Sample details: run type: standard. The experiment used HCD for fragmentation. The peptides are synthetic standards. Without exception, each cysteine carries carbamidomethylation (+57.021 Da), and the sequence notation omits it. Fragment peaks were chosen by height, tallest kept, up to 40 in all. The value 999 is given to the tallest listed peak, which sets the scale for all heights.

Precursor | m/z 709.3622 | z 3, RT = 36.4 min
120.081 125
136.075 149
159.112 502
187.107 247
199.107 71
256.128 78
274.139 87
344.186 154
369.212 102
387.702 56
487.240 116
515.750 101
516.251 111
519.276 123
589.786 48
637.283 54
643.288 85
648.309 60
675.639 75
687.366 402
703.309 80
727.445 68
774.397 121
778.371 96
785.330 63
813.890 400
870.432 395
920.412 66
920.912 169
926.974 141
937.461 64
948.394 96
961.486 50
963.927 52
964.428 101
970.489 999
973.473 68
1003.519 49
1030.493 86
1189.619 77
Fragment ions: 519.276 [y5], 687.366 [y7], 344.186 [y7^2], 774.397 [y8], 387.702 [y8^2], 937.461 [y9], 778.371 [y14^2], 813.890 [y15^2], 870.432 [y16^2], 926.974 [y17^2], 970.489 [y18^2], 187.107 [b2], 274.139 [b3], 727.445 [b7], 1189.619 [b11], 961.486 [y18-18^2], 256.128 [b3-18], 369.212 [b4-18], 159.112 [a2], 136.075 [imm. Y]
Top hit: SVSLLARPSYDYSPAPSSTK 99%
Calculated monoisotopic mass: 2125.0691 Da
Error: -2.1 ppm
Explained intensity: 72%
Stretches of unproven order: S1-V2, P8-D11, P14-A15, P16-K20